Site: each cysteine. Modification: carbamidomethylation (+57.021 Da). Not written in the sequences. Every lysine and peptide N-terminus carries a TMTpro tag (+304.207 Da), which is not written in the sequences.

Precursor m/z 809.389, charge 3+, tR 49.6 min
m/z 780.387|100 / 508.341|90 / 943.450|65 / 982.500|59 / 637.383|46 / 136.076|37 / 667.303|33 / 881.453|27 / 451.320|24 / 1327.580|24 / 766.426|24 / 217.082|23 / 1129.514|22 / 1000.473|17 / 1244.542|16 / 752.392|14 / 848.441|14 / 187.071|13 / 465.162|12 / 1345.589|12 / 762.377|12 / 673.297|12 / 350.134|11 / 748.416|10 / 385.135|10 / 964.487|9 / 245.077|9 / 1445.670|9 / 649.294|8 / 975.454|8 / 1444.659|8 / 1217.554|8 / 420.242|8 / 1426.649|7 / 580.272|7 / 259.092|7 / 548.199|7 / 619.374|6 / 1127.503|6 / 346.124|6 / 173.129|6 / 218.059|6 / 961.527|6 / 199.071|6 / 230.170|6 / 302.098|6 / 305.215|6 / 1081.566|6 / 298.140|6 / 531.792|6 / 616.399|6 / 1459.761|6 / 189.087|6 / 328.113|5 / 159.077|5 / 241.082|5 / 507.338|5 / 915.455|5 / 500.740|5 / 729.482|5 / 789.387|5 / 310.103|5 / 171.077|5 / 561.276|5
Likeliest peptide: DCSIYGEDTVTDEEGK
How sure: 99%
Could also be: nothing close
Modifications: only the fixed ones
Share of listed intensity explained: 85%
Source protein: BOS complex subunit NOMO1 (Nomo1, Q6GQT9)
Organism: Mus musculus
Measured neutral mass: 2425.145 Da
Order not shown by the fragments: none
Matched peaks: 451.320 = y1; 508.341 = y2; 637.383 = y3; 766.426 = y4; 881.453 = y5; 982.500 = y6; 1081.566 = y7; 420.242 = b1; 580.272 = b2; 667.303 = b3; 780.387 = b4; 943.450 = b5; 1000.473 = b6; 1129.514 = b7; 1244.542 = b8; 1345.589 = b9; 1444.659 = b10; 619.374 = y3-H2O; 748.416 = y4-H2O; 964.487 = y6-H2O; 649.294 = b3-H2O; 762.377 = b4-H2O; 1327.580 = b9-H2O; 1426.649 = b10-H2O; 752.392 = a4; 915.455 = a5; 159.077 = GE-CO internal; 187.071 = GE internal; 189.087 = DT-CO internal; 199.071 = DT-H2O internal; 217.082 = DT internal; 241.082 = EE-H2O internal; 245.077 = ED internal; 259.092 = EE internal; 302.098 = GED internal; 328.113 = EDT-H2O internal; 346.124 = EDT internal; 350.134 = YGE internal; 465.162 = YGED internal; 136.076 = imm Y; 305.215 = cleaved tag; 1445.670 = b10 13C

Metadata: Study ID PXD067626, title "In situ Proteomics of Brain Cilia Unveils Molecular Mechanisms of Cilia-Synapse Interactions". In terms of species, the sample is from Mus musculus. Protease used: trypsin. The method of fragmentation was HCD.